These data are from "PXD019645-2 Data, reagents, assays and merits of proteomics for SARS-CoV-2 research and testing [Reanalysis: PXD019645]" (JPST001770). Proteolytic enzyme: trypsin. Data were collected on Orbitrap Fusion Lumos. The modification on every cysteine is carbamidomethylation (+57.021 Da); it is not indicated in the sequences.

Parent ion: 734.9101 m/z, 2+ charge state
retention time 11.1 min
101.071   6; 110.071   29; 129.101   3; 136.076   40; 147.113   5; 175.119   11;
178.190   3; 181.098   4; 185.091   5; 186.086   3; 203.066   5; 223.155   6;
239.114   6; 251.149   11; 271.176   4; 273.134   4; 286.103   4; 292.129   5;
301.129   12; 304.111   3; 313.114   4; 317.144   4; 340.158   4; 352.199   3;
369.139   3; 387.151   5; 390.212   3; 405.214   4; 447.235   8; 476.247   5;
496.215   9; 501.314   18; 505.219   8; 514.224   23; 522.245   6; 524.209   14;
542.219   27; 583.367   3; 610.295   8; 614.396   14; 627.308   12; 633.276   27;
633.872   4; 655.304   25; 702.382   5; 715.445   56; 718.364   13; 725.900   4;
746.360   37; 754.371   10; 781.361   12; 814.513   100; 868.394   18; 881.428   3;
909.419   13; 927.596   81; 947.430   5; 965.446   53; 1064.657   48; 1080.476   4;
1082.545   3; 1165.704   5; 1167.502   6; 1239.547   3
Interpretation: SDTTHLVTLGGVLR - 99%
Modifications: none
Calculated monoisotopic mass: 1467.8045 Da
Explained intensity: 59%
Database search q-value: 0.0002
Neutral mass: 1467.806 Da
Residues the ladder does not order: S1-D2, V12-L13
Matched peaks:
- 175.119: y1+
- 501.314: y5+
- 614.396: y6+
- 715.445: y7+
- 814.513: y8+
- 927.596: y9+
- 1064.657: y10+
- 1165.704: y11+
- 203.066: b2+
- 304.111: b3+
- 542.219: b5+
- 655.304: b6+
- 754.371: b7+
- 1082.545: b11+
- 271.176: y2-NH3+
- 286.103: b3-H2O+
- 387.151: b4-H2O+
- 524.209: b5-H2O+
- 514.224: a5+
- 627.308: a6+
- 725.900: parent-H2O++
- 223.155: internal-HL-CO
- 239.114: internal-TH
- 251.149: internal-HL
- 352.199: internal-THL
- 110.071: immonium H